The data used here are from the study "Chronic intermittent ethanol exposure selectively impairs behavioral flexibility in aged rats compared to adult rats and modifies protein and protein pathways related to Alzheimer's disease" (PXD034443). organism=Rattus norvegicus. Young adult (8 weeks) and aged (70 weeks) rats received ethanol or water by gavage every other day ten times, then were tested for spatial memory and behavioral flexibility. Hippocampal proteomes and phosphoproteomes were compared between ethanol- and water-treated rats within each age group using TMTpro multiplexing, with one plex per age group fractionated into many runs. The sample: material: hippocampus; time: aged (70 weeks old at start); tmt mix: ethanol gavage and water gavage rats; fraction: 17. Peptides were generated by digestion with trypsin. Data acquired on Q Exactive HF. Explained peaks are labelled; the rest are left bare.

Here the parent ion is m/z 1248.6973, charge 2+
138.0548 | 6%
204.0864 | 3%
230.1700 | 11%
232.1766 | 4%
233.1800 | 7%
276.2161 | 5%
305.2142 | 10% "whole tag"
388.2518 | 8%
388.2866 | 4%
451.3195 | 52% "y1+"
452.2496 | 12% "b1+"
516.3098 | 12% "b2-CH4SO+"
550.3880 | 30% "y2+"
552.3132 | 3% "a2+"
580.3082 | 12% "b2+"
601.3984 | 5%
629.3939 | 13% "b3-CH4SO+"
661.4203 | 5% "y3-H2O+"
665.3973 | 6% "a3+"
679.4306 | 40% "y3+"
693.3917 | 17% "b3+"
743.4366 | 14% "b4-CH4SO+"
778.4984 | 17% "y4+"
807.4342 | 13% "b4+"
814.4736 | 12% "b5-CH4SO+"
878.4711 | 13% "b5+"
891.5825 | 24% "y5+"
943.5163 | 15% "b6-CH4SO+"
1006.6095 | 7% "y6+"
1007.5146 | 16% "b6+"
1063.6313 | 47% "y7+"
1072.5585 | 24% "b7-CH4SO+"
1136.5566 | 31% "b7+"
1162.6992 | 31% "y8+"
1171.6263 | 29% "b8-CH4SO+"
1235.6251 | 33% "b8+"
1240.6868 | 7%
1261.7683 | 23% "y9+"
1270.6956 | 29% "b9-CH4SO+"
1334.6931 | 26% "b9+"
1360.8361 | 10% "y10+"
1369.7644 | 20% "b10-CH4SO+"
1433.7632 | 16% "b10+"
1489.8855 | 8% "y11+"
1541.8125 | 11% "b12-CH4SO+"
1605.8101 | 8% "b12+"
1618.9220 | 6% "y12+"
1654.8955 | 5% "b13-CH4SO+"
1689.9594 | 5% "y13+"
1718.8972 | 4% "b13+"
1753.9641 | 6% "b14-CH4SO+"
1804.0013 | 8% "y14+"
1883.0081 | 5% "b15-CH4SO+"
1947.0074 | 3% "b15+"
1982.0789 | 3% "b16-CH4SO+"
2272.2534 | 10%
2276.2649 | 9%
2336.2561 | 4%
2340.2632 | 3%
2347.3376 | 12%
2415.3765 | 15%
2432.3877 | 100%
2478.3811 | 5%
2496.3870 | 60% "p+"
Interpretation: (+304.21)-M(+15.99)QINAEEVVVGDLVEVK(+304.21), 99%
Calculated mass: 2495.3802 Da
Bond coverage: 16 of 16
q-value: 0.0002
From protein: Sodium/potassium-transporting ATPase subunit alpha-2 (Atp1a2, P06686)
Position in protein: 176-192
Neutral mass: 2495.380 Da
Stretches of unproven order: none